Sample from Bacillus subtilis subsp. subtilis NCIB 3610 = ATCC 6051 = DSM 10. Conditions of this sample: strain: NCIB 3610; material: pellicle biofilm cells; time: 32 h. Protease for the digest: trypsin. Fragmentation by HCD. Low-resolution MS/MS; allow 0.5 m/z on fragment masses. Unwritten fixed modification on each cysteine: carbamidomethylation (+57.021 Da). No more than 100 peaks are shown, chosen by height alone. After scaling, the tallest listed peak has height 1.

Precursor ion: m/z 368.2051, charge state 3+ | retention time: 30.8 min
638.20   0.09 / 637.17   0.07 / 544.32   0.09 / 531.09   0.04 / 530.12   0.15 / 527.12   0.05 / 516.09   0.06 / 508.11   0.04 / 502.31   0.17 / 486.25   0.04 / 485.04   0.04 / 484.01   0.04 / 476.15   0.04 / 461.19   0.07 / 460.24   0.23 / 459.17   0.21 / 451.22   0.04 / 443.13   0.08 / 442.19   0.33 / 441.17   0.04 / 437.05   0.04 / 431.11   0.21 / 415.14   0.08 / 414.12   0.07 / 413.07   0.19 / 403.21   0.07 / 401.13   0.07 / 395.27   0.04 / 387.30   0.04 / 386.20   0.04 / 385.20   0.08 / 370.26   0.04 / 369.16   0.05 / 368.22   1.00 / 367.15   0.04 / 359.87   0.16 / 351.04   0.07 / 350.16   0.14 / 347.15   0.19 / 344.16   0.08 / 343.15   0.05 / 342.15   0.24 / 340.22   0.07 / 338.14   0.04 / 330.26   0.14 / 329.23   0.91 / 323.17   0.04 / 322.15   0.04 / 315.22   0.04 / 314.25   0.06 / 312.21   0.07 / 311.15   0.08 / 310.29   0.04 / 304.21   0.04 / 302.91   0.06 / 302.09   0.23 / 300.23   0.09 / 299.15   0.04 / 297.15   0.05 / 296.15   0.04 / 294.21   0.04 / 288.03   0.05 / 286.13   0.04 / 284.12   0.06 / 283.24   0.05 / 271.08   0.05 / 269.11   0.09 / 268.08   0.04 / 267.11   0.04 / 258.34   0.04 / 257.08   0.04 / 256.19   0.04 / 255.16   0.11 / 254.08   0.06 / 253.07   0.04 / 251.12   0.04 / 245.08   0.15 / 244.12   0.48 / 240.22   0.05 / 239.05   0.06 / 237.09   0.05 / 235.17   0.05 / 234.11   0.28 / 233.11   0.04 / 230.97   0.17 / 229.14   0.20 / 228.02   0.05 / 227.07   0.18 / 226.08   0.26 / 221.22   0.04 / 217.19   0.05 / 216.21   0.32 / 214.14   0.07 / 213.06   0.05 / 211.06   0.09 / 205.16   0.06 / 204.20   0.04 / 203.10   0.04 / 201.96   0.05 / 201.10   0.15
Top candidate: VEDDALILSK (confidence 0.99)
Calculated monoisotopic mass: 1101.5918 Da | Precursor error: +1.6 ppm | Protein: Small ribosomal subunit protein bS1 homolog (ypfD, P38494)
Assignments:
* 234.11 = y2
* 347.15 = y3
* 460.24 = y4
* 502.31 = y9^2
* 229.14 = b2
* 344.16 = b3
* 459.17 = b4
* 530.12 = b5
* 211.06 = b2-18
* 201.10 = a2
* 431.11 = a4
* 461.19 = y4+i
* 531.09 = b5+i